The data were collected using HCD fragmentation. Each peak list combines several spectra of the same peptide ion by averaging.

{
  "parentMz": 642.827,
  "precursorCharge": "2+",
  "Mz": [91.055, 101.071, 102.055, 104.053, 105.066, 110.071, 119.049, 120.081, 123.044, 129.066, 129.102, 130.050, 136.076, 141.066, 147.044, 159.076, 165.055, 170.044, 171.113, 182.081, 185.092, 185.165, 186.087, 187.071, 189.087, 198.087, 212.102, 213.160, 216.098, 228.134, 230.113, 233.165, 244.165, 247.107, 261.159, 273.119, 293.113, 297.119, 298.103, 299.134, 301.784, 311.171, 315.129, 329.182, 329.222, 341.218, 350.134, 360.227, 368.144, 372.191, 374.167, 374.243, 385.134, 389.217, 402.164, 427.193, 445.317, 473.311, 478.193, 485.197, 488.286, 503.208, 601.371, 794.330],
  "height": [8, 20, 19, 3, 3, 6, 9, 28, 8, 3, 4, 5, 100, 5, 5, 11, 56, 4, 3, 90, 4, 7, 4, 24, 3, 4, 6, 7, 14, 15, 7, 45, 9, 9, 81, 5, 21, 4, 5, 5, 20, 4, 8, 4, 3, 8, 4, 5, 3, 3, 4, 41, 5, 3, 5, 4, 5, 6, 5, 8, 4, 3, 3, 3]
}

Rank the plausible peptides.
  LFLVQTSQGEY 0.99

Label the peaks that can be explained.
136.076 [imm Y], 182.081 [y1], 261.159 [b2], 233.165 [a2], 374.243 [b3], 120.081 [imm F], 187.071 [int(GE)], 293.113 [y2-H2O], 101.071 [imm Q], 102.055 [imm E], 228.134 [int(VQ)], 216.098 [int(SQ)], 159.076 [int(GE-CO)], 341.218 [int(LVQ)], 315.129 [int(QGE)], 185.165 [int(LV-CO)], 213.160 [int(LV)], 230.113 [int(QT)], 473.311 [b4], 212.102 [int(QT-H2O)], 360.227 [int(FLV)], 402.164 [int(SQGE)], 478.193 [y4-H2O], 445.317 [a4], 273.119 [int(SQG)], 329.182 [int(VQT)], 350.134 [y3-H2O], 311.171 [int(VQT-H2O)], 488.286 [int(FLVQ)], 186.087 [int(QG)], 297.119 [int(QGE-H2O)], 198.087 [int(SQ-H2O)], 374.167 [int(TSQG)], 368.144 [y3], 794.330 [y7-H2O], 601.371 [b5], 189.087 [int(TS)]

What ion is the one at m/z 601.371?
Ion: b5. m/z: 601.371. Corresponds to the first 5 residues (LFLVQ), charge 1+.

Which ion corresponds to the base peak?
m/z: 136.076 | Ion: imm Y | Description: the immonium ion of tyrosine

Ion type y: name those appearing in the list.
y1 and y3.

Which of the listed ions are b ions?
b2, b3, b4 and b5.